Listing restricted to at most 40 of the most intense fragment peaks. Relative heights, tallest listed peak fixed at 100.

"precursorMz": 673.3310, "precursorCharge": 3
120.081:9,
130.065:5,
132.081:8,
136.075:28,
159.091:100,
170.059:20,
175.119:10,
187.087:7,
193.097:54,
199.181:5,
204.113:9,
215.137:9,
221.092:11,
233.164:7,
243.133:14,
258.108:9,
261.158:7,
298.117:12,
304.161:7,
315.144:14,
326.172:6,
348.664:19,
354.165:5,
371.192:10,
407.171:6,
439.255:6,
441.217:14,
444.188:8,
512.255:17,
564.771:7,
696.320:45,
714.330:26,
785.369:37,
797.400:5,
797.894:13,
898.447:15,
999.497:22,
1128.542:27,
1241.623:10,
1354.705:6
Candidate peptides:
1. GYWQELIETLAW[Oxidation]AHER | good
Modifications: oxidation on W12
Elemental formula: C93H132N24O27
Monoisotopic mass: 2016.9694 Da
Share of listed intensity explained: 83%
Bond coverage: 13 of 15
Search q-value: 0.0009
Neutral mass: 2016.971 Da
Residues whose order the peaks leave open: G1-Y2, Q4-E5
Interpreted peaks: 175.119 y(1) | 304.161 y(2) | 441.217 y(3) | 512.255 y(4) | 714.330 y(5) | 785.369 y(6) | 898.447 y(7) | 999.497 y(8) | 1128.542 y(9) | 564.771 y(9)++ | 1241.623 y(10) | 1354.705 y(11) | 221.092 b(2) | 407.171 b(3) | 696.320 y(5)-H2O | 348.664 y(5)-H2O++ | 797.400 y(13)-H2O++ | 797.894 y(13)-NH3++ | 193.097 a(2) | 215.137 int TL | 243.133 int EL | 258.108 int QE | 315.144 int WQ | 371.192 int QEL | 444.188 int WQE | 136.075 immonium Y | 159.091 immonium W

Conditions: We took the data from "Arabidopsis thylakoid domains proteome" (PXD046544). This one is from Arabidopsis thaliana. The sample: strain: Col-0; genotype: wild type; material: thylakoid stroma lamellae fraction. Digestion was done with trypsin. Fragmentation: HCD; instrument: Q Exactive.